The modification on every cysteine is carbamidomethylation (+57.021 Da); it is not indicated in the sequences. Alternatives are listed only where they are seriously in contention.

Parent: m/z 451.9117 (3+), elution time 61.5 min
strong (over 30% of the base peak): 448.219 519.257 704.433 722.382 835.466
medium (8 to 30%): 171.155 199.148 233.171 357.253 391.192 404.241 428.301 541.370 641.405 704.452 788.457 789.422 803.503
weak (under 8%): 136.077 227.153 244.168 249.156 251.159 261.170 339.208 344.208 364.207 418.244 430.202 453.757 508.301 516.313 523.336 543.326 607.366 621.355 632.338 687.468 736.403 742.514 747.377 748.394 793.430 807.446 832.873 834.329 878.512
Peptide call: GSLHLVDLAGSER
Chance of being right: 90%
Alternatives: nothing close
PTMs: none
Precursor mass error: +6.2 ppm
Share of listed intensity explained: 38%
Cleavages seen: 5 of 12
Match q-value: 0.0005
Order not fixed by the main ion series: G1-V6, S11-R13
Peaks accounted for:
- y3, 391.192
- b8^2, 418.244
- y4-18, 430.202
- y4, 448.219
- b9^2, 453.757
- y5, 519.257
- b6, 607.366
- y6, 632.338
- b7, 722.382
- y7, 747.377
- b8, 835.466

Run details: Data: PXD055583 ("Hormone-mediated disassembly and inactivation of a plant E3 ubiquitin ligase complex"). Organism: Arabidopsis thaliana. Samples loaded on concentrator gel, in-gel trypsin digestion (Bruker Proteineer); nanoLC on BEH C18 column, 150 min gradient; TripleTOF 5600, positive ESI, information-dependent acquisition. Proteins were subjected to digestion with trypsin. What were the spectra measured on? TripleTOF 5600.